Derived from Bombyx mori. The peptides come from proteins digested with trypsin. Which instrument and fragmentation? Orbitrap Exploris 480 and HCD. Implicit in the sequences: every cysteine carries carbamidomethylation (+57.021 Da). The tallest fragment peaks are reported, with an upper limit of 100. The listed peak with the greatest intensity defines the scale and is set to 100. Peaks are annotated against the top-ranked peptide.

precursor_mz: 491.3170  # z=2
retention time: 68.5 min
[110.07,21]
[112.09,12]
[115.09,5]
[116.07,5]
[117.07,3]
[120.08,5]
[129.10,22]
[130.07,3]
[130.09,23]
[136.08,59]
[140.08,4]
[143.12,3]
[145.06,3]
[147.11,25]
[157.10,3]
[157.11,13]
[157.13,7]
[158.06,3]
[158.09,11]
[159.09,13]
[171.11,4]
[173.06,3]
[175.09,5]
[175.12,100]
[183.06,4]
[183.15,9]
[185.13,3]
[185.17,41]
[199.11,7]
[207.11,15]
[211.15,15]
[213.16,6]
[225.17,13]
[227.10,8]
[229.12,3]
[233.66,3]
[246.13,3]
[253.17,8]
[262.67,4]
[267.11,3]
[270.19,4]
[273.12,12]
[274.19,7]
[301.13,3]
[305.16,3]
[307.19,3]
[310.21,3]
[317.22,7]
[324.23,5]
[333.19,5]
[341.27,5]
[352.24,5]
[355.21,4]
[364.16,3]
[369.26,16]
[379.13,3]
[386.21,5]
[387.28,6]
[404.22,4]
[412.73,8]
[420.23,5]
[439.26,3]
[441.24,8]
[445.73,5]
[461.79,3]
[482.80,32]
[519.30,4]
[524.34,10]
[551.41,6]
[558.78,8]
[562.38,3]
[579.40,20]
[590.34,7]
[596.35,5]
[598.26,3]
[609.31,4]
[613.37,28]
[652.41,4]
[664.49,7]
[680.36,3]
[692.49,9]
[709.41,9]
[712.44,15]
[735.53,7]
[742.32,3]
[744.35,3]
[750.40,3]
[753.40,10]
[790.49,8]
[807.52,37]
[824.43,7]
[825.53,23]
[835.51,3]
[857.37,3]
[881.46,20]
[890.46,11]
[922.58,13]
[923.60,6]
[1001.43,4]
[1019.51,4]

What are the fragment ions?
[(175.12, "y1"), (613.37, "y5"), (307.19, "y5²⁺"), (712.44, "y6"), (825.53, "y7"), (270.19, "b2"), (369.26, "b3"), (233.66, "b4²⁺"), (579.40, "b5"), (692.49, "b6"), (807.52, "b7"), (157.11, "y1-H2O"), (158.09, "y1-NH3"), (273.12, "y2-NH3"), (386.21, "y3-NH3"), (596.35, "y5-NH3"), (253.17, "b2-NH3"), (352.24, "b3-NH3"), (562.38, "b5-NH3"), (790.49, "b7-NH3"), (341.27, "a3"), (551.41, "a5"), (664.49, "a6"), (482.80, "prec-NH3²⁺"), (310.21, "int(LVP)"), (439.26, "int(PLLD)"), (112.09, "imm. R-NH3")]

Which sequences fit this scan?
- RLVPLLDR [firm, 99%]

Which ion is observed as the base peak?
m/z: 175.12 | Ion: y1 | Description: the last residue (R), charge 1+